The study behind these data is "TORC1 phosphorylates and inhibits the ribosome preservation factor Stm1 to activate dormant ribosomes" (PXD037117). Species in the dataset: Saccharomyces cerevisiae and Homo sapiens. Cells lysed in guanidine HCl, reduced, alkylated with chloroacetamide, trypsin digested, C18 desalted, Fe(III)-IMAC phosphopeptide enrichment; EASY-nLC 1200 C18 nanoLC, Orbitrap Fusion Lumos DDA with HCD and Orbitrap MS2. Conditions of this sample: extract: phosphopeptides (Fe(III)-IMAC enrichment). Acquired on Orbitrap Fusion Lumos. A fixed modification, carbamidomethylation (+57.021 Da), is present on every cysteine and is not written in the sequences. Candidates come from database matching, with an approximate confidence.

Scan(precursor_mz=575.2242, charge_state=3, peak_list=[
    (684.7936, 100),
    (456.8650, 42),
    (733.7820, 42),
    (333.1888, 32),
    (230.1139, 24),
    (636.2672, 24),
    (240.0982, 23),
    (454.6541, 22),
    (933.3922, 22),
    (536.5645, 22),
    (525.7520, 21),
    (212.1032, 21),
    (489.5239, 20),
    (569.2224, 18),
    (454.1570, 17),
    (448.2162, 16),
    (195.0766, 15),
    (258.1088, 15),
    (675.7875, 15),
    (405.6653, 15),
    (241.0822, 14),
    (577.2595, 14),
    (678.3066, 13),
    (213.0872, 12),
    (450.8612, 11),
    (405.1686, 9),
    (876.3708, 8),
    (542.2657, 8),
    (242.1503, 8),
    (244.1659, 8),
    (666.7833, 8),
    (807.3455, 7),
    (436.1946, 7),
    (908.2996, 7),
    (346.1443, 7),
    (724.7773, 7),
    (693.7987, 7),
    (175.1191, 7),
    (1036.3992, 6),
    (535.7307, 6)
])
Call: QEPGGSHGS[+79.9663]ETEDTGR - high
Calculated monoisotopic mass: 1722.6483 Da
Matched intensity: 63%
Bonds covered: 7 of 15
Stretches of unproven order: Q1-E2, P3-S9, T14-G15
Assignments: 684.7936 -> y14-H3PO4++, 733.7820 -> y14++, 333.1888 -> y3, 230.1139 -> a2, 636.2672 -> y13-H3PO4++, 240.0982 -> b2-H2O, 933.3922 -> y9-H3PO4, 212.1032 -> int(PGG), 489.5239 -> y14+++, 569.2224 -> parent-H2O+++, 448.2162 -> y4, 258.1088 -> b2, 241.0822 -> b2-NH3, 577.2595 -> y5, 678.3066 -> y6, 876.3708 -> y8-H3PO4, 807.3455 -> y7, 436.1946 -> int(PGGSH), 724.7773 -> y14-H2O++, 175.1191 -> y1, 535.7307 -> y10-H3PO4++